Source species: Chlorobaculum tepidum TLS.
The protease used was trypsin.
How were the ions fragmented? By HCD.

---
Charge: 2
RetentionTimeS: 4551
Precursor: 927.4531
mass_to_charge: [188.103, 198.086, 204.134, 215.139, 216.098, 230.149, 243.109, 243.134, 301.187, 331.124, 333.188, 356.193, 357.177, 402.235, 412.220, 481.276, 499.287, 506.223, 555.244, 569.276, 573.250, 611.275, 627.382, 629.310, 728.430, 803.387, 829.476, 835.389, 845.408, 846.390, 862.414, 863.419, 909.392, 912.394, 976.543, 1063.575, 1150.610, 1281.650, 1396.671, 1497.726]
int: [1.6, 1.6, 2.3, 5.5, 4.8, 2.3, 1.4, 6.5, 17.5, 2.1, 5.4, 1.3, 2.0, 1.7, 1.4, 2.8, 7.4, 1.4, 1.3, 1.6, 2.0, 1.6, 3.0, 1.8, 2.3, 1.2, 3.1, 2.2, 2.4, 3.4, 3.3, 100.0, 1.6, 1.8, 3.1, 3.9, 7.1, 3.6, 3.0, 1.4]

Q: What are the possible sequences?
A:
  LENTDMSSFTTKPTPGK [high]

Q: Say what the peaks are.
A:
204.134 y2
215.139 a2
243.134 b2
301.187 y3
331.124 NTD internal
357.177 b3
402.235 y4
481.276 y5-H2O
499.287 y5
555.244 b5-H2O
573.250 b5
627.382 y6
728.430 y7
829.476 y8
976.543 y9
1063.575 y10
1150.610 y11
1281.650 y12
1396.671 y13
1497.726 y14

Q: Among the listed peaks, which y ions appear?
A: y2, y3, y4, y5, y6, y7, y8, y9, y10, y11, y12, y13 and y14.

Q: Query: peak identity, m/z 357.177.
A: Peak m/z 357.177 -> b3: the first 3 residues (LEN), charge 1+.

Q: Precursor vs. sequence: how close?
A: Theory gives m/z 927.4511; the error is then +2.1 ppm.